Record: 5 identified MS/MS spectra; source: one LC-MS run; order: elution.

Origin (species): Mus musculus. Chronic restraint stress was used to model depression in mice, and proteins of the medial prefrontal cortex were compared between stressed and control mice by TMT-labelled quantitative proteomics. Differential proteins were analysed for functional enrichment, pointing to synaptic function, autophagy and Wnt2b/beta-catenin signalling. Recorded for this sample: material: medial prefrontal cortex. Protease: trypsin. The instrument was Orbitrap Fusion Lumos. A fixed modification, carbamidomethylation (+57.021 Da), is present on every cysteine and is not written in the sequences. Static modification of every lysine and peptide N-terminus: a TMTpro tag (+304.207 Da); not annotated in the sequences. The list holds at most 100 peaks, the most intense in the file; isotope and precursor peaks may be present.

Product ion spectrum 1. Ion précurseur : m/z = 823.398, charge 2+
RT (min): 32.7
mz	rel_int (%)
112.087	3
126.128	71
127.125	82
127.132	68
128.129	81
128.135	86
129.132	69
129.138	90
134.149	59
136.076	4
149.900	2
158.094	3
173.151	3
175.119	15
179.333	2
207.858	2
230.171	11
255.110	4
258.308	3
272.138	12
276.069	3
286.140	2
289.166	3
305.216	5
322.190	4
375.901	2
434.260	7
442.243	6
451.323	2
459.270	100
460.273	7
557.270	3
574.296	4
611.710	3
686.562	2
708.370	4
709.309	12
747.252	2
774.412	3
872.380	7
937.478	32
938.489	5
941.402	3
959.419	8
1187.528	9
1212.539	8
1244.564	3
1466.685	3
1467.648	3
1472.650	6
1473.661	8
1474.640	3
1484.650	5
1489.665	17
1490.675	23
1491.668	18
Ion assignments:
175.12  y1+ +R
289.17  y2+ +N
459.27  y4+ +GI
574.30  y5+ +D
774.41  y7+ +SI
937.48  y8+ +Y
1212.54  y10+ +CD
434.26  b1+ +E
709.31  b3+ +CD
872.38  b4+ +Y
959.42  b5+ +S
1187.53  b7+ +ID
1244.56  b8+ +G
158.09  y1-NH3+
272.14  y2-NH3+
442.24  y4-NH3+
557.27  y5-NH3+
941.40  b5-H2O+
276.07  int CD
286.14  int IDG
112.09  imm(R-NH3)
136.08  imm(Y)
305.22  tag ion
126.13  reporter
127.13  reporter
127.13  reporter
128.13  reporter
128.14  reporter
129.13  reporter
129.14  reporter
134.15  reporter
460.27  y4+ 13C
938.49  y8+ 13C
Top hit: ECDYSIDGINR (0.99)
Modifications: only the fixed ones
Share of listed intensity explained: 87%
Backbone bonds with an ion: 9 of 10
Measured neutral mass: 1644.781 Da
Residues whose order the peaks leave open: C2-D3

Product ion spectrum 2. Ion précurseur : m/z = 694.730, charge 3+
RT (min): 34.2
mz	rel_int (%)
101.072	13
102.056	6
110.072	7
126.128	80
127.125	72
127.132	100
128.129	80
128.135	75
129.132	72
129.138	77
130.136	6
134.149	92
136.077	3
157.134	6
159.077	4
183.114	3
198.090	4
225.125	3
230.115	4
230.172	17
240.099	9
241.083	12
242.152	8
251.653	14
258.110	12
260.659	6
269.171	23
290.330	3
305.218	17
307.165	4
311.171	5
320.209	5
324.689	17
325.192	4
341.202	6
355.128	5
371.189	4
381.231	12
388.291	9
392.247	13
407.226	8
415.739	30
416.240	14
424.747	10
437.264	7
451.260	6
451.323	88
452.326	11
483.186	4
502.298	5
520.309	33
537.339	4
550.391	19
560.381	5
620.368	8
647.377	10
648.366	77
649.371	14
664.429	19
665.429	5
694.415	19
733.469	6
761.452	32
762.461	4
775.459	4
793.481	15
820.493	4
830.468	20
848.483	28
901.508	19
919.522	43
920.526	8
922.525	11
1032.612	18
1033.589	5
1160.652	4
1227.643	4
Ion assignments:
451.32  y1+ +K
550.39  y2+ +V
664.43  y3+ +N
793.48  y4+ +E
922.53  y5+ +E
392.25  b1+ +S
520.31  b2+ +Q
648.37  b3+ +Q
761.45  b4+ +L
848.48  b5+ +S
919.52  b6+ +A
1032.61  b7+ +L
1160.65  b8+ +Q
775.46  y4-H2O+
502.30  b2-H2O+
830.47  b5-H2O+
901.51  b6-H2O+
620.37  a3+
820.49  a5+
159.08  int SA
230.12  int QE-CO
240.10  int QE-H2O
242.15  int QL
258.11  int QE
101.07  imm(Q)
102.06  imm(E)
305.22  tag ion
126.13  reporter
127.13  reporter
127.13  reporter
128.13  reporter
128.14  reporter
129.13  reporter
129.14  reporter
130.14  reporter
134.15  reporter
452.33  y1+ 13C
649.37  b3+ 13C
665.43  y3+ 13C
762.46  b4+ 13C
920.53  b6+ 13C
Top hit: SQQLSALQEENVK (0.99)
Modifications: only the fixed ones
Share of listed intensity explained: 80%
Backbone bonds with an ion: 12 of 12
Measured neutral mass: 2081.168 Da
Residues whose order the peaks leave open: none

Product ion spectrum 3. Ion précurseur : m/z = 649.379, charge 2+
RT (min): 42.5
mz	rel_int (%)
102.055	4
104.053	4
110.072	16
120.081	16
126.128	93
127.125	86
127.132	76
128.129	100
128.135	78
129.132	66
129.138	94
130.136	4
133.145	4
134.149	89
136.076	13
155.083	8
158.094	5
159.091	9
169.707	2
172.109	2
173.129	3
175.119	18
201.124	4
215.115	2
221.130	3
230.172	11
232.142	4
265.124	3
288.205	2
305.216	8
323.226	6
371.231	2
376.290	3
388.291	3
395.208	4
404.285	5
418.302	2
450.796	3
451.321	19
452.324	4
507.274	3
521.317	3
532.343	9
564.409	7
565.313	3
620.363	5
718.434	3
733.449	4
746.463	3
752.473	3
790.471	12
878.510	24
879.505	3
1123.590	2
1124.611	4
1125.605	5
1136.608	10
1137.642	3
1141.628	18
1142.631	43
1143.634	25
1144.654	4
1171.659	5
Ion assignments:
175.12  y1+ +R
232.14  y2+ +G
395.21  y3+ +Y
565.31  y5+ +GI
878.51  y8+ +SLL
507.27  b2+ +DS
620.36  b3+ +L
733.45  b4+ +L
790.47  b5+ +G
158.09  y1-NH3+
215.12  y2-NH3+
371.23  int SLLG
136.08  imm(Y)
305.22  tag ion
126.13  reporter
127.13  reporter
127.13  reporter
128.13  reporter
128.14  reporter
129.13  reporter
129.14  reporter
130.14  reporter
133.15  reporter
134.15  reporter
Top hit: DSLLGIYGR (0.99)
Modifications: only the fixed ones
Share of listed intensity explained: 74%
Backbone bonds with an ion: 8 of 8
Measured neutral mass: 1296.743 Da
Residues whose order the peaks leave open: none

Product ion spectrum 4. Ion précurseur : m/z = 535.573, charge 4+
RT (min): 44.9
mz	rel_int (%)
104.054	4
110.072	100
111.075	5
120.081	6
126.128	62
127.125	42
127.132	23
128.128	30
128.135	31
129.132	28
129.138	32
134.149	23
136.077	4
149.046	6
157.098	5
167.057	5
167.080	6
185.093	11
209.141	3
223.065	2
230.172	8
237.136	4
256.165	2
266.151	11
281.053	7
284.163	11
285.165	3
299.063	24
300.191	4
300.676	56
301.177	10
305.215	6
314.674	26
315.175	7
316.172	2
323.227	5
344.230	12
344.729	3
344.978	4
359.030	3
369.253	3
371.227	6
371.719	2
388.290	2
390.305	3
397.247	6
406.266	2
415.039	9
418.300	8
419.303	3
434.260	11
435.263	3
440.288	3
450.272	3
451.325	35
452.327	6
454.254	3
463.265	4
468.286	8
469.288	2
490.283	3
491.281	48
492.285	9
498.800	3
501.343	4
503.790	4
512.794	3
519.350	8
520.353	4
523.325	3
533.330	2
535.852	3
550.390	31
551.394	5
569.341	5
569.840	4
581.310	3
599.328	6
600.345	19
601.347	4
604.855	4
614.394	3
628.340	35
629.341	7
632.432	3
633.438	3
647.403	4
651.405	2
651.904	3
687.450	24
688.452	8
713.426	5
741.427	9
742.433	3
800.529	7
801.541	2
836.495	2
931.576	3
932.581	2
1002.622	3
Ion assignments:
451.33  y1+ +K
550.39  y2+ +V
687.45  y3+ +H
344.23  y3++
800.53  y4+ +I
931.58  y5+ +M
1002.62  y6+ +A
651.41  y9++ +SVL
434.26  b1+ +E
491.28  b2+ +G
628.34  b3+ +H
314.67  b3++
741.43  b4+ +L
463.27  b6++ +PS
512.79  b7++ +V
569.34  b8++ +L
604.86  b9++ +A
454.25  b6-H2O++
503.79  b7-H2O++
406.27  a1+
600.35  a3+
713.43  a4+
157.10  int PS-CO
185.09  int PS
209.14  int HV-CO
237.14  int HV
266.15  int PSV-H2O
284.16  int PSV
300.19  int SVL
316.17  int LAM
397.25  int LPSV
468.29  int PSVLA
599.33  int PSVLAM
104.05  imm(M)
110.07  imm(H)
305.22  tag ion
126.13  reporter
127.13  reporter
127.13  reporter
128.13  reporter
128.14  reporter
129.13  reporter
129.14  reporter
134.15  reporter
111.08  imm(H) 13C
285.17  int PSV 13C
315.18  b3++ 13C
344.73  y3++ 13C
435.26  b1+ 13C
452.33  y1+ 13C
469.29  int PSVLA 13C
492.29  b2+ 13C
551.39  y2+ 13C
569.84  b8++ 13C
601.35  a3+ 13C
629.34  b3+ 13C
651.90  y9++ 13C
688.45  y3+ 13C
742.43  b4+ 13C
932.58  y5+ 13C
Top hit: EGHLPSVLAMIHVK (0.99)
Modifications: only the fixed ones
Share of listed intensity explained: 77%
Backbone bonds with an ion: 13 of 13
Measured neutral mass: 2138.263 Da
Residues whose order the peaks leave open: none

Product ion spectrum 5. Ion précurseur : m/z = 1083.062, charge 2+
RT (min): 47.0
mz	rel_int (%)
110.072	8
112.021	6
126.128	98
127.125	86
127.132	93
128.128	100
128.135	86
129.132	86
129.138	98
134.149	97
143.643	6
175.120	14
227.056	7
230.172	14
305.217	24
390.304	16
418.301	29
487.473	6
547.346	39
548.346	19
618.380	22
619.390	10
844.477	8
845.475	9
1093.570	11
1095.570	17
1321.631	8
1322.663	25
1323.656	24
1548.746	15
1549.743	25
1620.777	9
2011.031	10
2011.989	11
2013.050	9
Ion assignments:
175.12  y1+ +R
1321.63  y11+
418.30  b1+ +L
547.35  b2+ +E
618.38  b3+ +A
844.48  b5+ +PE
390.30  a1+
305.22  tag ion
126.13  reporter
127.13  reporter
127.13  reporter
128.13  reporter
128.14  reporter
129.13  reporter
129.14  reporter
134.15  reporter
548.35  b2+ 13C
Top hit: LEAPEPMPSYAQMLQR (0.90)
Modifications: only the fixed ones
Share of listed intensity explained: 81%
Backbone bonds with an ion: 5 of 15
Measured neutral mass: 2164.109 Da
Residues whose order the peaks leave open: P4-E5, P6-Q15